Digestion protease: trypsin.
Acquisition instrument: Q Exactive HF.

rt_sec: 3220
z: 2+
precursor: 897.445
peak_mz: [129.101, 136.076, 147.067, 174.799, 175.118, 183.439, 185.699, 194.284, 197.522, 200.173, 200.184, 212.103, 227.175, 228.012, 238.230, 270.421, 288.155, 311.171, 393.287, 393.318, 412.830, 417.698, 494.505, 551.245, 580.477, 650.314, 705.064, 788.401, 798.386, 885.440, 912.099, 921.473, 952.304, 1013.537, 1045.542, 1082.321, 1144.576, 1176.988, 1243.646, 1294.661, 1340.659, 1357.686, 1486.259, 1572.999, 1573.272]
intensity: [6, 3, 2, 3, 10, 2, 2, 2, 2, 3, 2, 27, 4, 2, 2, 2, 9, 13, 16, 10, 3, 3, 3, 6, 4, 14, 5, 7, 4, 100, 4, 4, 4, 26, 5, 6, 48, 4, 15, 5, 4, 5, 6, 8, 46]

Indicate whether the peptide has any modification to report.
Yes. Modification(s): cyclisation to pyroglutamate on the N-terminus.

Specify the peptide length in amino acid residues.
Number of residues: 15.

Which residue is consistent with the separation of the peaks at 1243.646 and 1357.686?
The difference is 114.040, which corresponds to asparagine (N), residue mass 114.043.

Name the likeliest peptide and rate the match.
- [Gln->pyro-Glu]-QDLPNVMKPNEIQER (prob. 98%)

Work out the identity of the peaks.
mz,ion
175.12,y1
212.10,int PN
311.17,int PNV
551.25,b5
650.31,b6
885.44,y7
1013.54,y8
1144.58,y9
1243.65,y10
1340.66,y11-NH3
1357.69,y11

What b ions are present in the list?
b5 and b6.

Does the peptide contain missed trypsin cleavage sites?
Missed cleavages: none.

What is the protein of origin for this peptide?
ADP-ribosylation factor 6 (A0A5K4FBK7), residues 124 to 138.

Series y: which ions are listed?
y1, y7, y8, y9, y10 and y11.